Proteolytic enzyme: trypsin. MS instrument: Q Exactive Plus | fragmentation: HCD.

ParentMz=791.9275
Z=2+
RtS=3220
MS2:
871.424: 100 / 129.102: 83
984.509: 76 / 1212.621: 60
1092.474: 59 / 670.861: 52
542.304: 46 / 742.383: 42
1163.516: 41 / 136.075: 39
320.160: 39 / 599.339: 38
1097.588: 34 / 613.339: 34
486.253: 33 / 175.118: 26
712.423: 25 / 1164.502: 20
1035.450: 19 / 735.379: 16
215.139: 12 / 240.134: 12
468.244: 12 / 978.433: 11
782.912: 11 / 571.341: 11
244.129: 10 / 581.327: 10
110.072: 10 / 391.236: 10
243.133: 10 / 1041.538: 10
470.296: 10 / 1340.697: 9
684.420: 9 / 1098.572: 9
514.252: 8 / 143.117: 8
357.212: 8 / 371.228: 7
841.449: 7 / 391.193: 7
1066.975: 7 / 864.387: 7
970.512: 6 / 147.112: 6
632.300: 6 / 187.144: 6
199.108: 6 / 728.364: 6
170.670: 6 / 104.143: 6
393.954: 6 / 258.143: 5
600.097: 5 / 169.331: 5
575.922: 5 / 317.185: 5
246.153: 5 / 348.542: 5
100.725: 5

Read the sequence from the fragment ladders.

The precursor ion (m/z 791.9275, charge 2+) has a neutral mass of 1581.840 Da.

Reading from the C-terminal end, the y series starts at water plus a proton (19.018):
y1 175.118: +156.100 = R
y2 246.153: +71.035 = A
y ion 542.304: +296.151 = a stretch that the mass alone does not identify
y ion 613.339: +71.035 = A
y ion 742.383: +129.044 = E
y ion 871.424: +129.041 = E
y ion 984.509: +113.085 = L/I
y ion 1097.588: +113.079 = L/I
y ion 1212.621: +115.033 = D
y ion 1340.697: +128.076 = K
Last y -> MH+ (whole peptide): 242.15 = a gap that may be K + N (this step gives no order)

In the b series, reading runs from the N-terminus and begins at a proton (1.007):
b2 243.133: +242.126 = a gap that may be E + L/I, or K + N (this step gives no order)
b3 371.228: +128.095 = K
b4 486.253: +115.025 = D
b5 599.339: +113.086 = L/I
b6 712.423: +113.084 = L/I
b8 970.512: +258.089 = a gap consistent with E + E
b9 1041.538: +71.026 = A

What the steps support is {242.126}KDLLEEA{296.151}AR; they leave the rest open. Any L could be I.

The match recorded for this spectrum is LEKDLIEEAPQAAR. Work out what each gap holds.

242.126 Da is LE, whose residues add up to 242.127.
296.151 Da is PQA, whose residues add up to 296.148.
The peptide's calculated mass is 1581.836 Da.

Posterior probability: 99%
Fragment ions: y(1) = 175.118 | y(2) = 246.153 | y(5) = 542.304 | y(6) = 613.339 | y(7) = 742.383 | y(8) = 871.424 | y(9) = 984.509 | y(10) = 1097.588 | y(11) = 1212.621 | y(12) = 1340.697 | y(12) 2+ = 670.861 | y(13) 2+ = 735.379 | b(2) = 243.133 | b(3) = 371.228 | b(4) = 486.253 | b(5) = 599.339 | b(6) = 712.423 | b(8) = 970.512 | b(9) = 1041.538 | b(4)-H2O = 468.244 | b(5)-H2O = 581.327 | a(2) = 215.139 | a(5) = 571.341 | parent-H2O 2+ = 782.912 | internal-EK-H2O = 240.134 | internal-KD = 244.129 | internal-EK = 258.143 | internal-KDL = 357.212 | internal-KDLI = 470.296